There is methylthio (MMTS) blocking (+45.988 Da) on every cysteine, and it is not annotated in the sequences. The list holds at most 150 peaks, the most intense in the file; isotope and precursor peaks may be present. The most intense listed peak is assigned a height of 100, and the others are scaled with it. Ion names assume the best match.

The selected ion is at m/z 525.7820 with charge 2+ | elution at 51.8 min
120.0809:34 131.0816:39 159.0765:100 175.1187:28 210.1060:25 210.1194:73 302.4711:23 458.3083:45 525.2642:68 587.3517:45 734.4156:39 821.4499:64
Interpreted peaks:
- 175.12: y(1) +R
- 458.31: y(4) +ALV
- 587.35: y(5) +E
- 734.42: y(6) +F
- 821.45: y(7) +S
- 159.08: b(2) +TG
- 131.08: a(2)
- 120.08: imm. F
Peptide: TGASFEALVR
Confidence: confident
Modifications: none; Monoisotopic mass: 1049.5506 Da; Bond coverage: 6 of 9; Protein: Sodium/potassium-transporting ATPase subunit alpha (eat-6, Q27461); Residues: 391-400; Organism: Caenorhabditis elegans; Measured neutral mass: 1049.549 Da

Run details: Species in the dataset: Caenorhabditis elegans and Homo sapiens. Experimental condition: material: whole worms; extract: anti-HA immunoprecipitate; method: Q Exactive HF, HCD. Enzymatic digestion was performed using trypsin. For these spectra the fragmentation method was HCD.